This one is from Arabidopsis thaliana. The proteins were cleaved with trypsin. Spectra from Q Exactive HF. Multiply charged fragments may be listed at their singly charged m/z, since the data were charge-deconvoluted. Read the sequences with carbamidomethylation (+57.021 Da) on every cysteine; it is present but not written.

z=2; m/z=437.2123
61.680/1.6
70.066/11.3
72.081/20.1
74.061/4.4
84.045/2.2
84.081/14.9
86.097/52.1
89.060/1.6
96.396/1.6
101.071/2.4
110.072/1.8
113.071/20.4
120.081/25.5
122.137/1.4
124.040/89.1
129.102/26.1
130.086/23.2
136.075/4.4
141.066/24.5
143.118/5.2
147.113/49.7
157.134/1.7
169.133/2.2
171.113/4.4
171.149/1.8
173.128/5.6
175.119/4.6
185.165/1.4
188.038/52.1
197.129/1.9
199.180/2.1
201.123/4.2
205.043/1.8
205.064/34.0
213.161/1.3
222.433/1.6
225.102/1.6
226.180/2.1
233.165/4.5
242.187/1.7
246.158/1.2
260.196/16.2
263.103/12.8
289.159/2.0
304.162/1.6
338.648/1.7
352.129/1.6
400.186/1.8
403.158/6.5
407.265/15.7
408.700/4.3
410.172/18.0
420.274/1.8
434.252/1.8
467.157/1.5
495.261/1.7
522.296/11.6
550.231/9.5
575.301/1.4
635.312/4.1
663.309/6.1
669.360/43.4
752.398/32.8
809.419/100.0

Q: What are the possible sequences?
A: GM(ox)FDFLK
Estimated confidence: almost certain, 99%

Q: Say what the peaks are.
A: 147.11 [y_1], 260.20 [y_2], 407.27 [y_3], 522.30 [y_4], 669.36 [y_5], 408.70 [y_6^2], 205.06 [b_2], 352.13 [b_3], 467.16 [b_4], 129.10 [y_1-H2O], 130.09 [y_1-NH3], 242.19 [y_2-H2O], 752.40 [y_6-CH4SO], 400.19 [y_6-NH3^2], 141.07 [b_2-CH4SO], 403.16 [b_4-CH4SO], 550.23 [b_5-CH4SO], 663.31 [b_6-CH4SO], 410.17 [int FDF], 84.08 [immonium K-NH3], 86.10 [immonium L/I], 120.08 [immonium F]

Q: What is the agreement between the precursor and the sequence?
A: Expected m/z 437.2124; deviation -0.2 ppm.

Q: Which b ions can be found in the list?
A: b2, b3 and b4.

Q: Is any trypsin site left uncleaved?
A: No.

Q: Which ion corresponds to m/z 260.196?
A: m/z 260.196 = y_2; the last 2 residues (LK), charge 1+.